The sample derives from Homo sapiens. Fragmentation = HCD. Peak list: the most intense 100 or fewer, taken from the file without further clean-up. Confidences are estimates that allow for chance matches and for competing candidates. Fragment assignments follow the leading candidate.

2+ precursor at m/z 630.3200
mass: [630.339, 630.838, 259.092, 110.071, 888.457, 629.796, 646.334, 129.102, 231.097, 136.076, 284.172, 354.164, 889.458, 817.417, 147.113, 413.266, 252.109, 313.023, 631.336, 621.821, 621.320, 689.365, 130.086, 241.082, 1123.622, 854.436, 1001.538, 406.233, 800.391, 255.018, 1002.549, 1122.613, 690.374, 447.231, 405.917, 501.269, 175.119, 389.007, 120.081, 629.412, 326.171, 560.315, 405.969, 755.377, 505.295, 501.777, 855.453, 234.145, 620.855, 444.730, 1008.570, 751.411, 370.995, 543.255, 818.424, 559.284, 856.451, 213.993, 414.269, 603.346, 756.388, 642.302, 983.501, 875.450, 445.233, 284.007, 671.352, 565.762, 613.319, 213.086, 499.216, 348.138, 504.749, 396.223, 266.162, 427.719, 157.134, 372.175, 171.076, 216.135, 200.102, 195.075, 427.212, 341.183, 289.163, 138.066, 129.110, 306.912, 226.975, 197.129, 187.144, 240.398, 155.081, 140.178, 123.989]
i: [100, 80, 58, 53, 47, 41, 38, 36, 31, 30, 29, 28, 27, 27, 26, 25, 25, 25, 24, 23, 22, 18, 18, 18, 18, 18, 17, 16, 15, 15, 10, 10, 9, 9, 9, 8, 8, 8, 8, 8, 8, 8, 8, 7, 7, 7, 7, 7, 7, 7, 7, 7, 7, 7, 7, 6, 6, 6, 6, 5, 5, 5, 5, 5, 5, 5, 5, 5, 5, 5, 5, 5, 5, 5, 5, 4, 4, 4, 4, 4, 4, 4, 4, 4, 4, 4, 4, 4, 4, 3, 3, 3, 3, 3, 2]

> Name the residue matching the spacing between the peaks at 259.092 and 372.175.
The gap amounts to 113.083; the matching residue is leucine or isoleucine (L/I) at residue mass 113.084.

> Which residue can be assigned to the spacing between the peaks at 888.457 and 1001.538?
Measured gap 113.081 versus residue mass 113.084: a match to leucine or isoleucine (L/I).

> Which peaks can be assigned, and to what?
ion	m/z
y1	147.113
y2	284.172
y3	447.231
y4	560.315
y5	689.365
y6	817.417
y7	888.457
y7++	444.730
y8	1001.538
y8++	501.269
b2	259.092
b3	372.175
y1-H2O	129.102
y1-NH3	130.086
y2-H2O	266.162
y5-H2O	671.352
y6-NH3	800.391
b2-H2O	241.082
b3-H2O	354.164
a2	231.097
int(AQ)	200.102
int(ELYH)	543.255
H immonium	110.071
Y immonium	136.076
y7++ 13C	445.233
y5 13C	690.374
y6 13C	818.424
y7 13C	889.458
y8 13C	1002.549

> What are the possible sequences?
Q(+0.98)EIAQELYHK
Probability correct: 0.90

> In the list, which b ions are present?
b2 and b3.

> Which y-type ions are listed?
y1, y2, y3, y4, y5, y6, y7 and y8.

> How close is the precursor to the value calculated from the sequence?
Error in ppm: +4.8 (calculated m/z 630.3170).